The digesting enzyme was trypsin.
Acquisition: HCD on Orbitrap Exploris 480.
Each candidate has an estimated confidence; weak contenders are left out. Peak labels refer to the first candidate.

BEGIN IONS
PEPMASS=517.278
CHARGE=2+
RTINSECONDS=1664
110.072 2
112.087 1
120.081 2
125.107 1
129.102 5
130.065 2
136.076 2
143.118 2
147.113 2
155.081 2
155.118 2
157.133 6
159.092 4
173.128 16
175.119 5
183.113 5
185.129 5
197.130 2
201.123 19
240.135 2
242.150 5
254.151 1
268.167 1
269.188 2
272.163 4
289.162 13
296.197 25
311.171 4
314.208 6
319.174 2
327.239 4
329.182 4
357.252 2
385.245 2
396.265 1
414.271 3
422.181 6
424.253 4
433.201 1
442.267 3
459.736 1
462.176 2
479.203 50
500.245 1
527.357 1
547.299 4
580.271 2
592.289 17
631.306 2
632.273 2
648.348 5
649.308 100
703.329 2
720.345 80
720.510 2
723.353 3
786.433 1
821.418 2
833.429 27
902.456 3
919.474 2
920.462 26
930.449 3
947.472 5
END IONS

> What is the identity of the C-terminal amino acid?
R, arginine.

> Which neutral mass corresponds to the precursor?
That works out to 1032.541 Da: (m/z − 1.00728) × 2.

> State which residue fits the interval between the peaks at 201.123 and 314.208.
gap=113.085; residue=leucine or isoleucine (L/I); residue mass=113.084

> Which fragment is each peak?
649.31 -> y7 | 720.35 -> y8 | 479.20 -> y5 | 833.43 -> y9 | 920.46 -> y10 | 296.20 -> b3-H2O | 201.12 -> b2 | 592.29 -> y6 | 173.13 -> a2 | 157.13 -> internal-LA-CO | 314.21 -> b3 | 422.18 -> y4 | 175.12 -> y1 | 183.11 -> b2-H2O | 185.13 -> internal-LA | 242.15 -> internal-LAG | 272.16 -> internal-SLA | 329.18 -> internal-SLAG | 424.25 -> b5-H2O | 414.27 -> a5 | 442.27 -> b5 | 902.46 -> y10-H2O | 462.18 -> y5-NH3 | 357.25 -> a4 | 319.17 -> y3 | 385.25 -> b4 | 254.15 -> internal-SLA-H2O | 112.09 -> imm. R-NH3

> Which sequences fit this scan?
LSLAGIGCGSR (prob. 99%)

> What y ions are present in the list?
y1, y3, y4, y5, y6, y7, y8, y9 and y10.